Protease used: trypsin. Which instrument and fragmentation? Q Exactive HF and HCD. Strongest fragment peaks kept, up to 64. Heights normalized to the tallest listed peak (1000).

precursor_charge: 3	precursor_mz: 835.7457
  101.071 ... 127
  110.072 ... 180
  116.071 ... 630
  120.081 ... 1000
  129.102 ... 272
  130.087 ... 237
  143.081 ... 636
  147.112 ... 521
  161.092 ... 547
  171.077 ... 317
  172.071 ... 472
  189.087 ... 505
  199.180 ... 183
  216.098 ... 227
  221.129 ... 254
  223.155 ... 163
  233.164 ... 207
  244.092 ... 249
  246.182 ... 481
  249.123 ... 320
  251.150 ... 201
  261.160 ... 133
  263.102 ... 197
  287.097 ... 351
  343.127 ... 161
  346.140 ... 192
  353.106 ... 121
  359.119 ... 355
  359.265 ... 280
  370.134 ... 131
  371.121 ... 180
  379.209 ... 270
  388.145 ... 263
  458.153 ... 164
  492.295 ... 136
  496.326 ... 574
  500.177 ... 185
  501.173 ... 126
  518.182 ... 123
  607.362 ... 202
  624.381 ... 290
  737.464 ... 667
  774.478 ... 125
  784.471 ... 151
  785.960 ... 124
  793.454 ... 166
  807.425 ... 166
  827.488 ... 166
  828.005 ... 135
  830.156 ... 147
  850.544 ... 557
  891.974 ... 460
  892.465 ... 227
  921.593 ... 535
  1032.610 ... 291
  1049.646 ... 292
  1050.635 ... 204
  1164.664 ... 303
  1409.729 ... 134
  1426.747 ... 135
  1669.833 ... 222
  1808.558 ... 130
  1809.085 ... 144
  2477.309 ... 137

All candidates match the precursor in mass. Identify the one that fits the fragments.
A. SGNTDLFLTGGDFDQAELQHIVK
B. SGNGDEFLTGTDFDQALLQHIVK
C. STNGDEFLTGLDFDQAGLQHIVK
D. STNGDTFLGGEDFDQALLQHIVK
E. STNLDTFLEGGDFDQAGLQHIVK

STNGDTFLGGEDFDQALLQHIVK, candidate D. b and y ion matches: 6 for A, 11 for B, 7 for C, 14 for D and 7 for E.

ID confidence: confident, 99%
Interpreted peaks:
mz,ion
101.071,immonium Q
110.072,immonium H
120.081,immonium F
129.102,y1-H2O
130.087,y1-NH3
147.112,y1
161.092,a2
171.077,b2-H2O
172.071,int NG
189.087,b2
216.098,int TN
221.129,int TF-CO
223.155,int HI-CO
233.164,int FL-CO
244.092,int DQ
246.182,y2
249.123,int TF
251.150,int HI
261.160,int FL
263.102,int DF
287.097,int NGD
343.127,b4-NH3
359.119,int GGED
359.265,y3
379.209,int LQH
388.145,int TNGD
458.153,b5-NH3
492.295,int LLQH
496.326,y4
607.362,y5-NH3
624.381,y5
737.464,y6
850.544,y7
891.974,y16++
921.593,y8
1032.610,y9-NH3
1049.646,y9
1164.664,y10
1409.729,y12-NH3
1426.747,y12
1669.833,y15